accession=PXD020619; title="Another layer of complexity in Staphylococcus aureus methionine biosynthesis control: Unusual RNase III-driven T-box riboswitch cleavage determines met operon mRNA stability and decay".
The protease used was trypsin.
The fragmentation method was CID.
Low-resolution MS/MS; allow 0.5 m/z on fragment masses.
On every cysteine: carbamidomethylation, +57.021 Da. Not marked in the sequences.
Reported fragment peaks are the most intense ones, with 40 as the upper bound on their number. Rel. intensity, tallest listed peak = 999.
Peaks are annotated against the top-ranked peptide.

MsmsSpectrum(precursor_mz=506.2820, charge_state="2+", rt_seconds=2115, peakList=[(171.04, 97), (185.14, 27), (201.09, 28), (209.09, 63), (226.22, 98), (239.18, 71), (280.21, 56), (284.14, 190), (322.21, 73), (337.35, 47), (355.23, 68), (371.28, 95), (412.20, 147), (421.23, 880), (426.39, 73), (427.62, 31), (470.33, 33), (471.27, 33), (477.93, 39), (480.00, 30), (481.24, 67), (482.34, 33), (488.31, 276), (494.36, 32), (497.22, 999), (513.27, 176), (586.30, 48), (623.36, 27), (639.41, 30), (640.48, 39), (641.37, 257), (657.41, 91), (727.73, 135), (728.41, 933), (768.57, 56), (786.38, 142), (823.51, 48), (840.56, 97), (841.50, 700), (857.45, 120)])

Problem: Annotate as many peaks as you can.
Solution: 226.22 is y2 | 355.23 is y3 | 426.39 is y4 | 513.27 is y5 | 641.37 is y6 | 728.41 is y7 | 841.50 is y8 | 421.23 is y8++ | 477.93 is y9++ | 171.04 is b2 | 284.14 is b3 | 371.28 is b4 | 586.30 is b6 | 657.41 is b7 | 786.38 is b8 | 857.45 is b9 | 209.09 is y2-NH3 | 623.36 is y6-H2O | 823.51 is y8-H2O | 481.24 is b5-H2O | 639.41 is b7-H2O | 640.48 is b7-NH3 | 497.22 is parent-H2O++

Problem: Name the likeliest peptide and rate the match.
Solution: GILSQSAEAK[+8.0142]
Probability: 0.99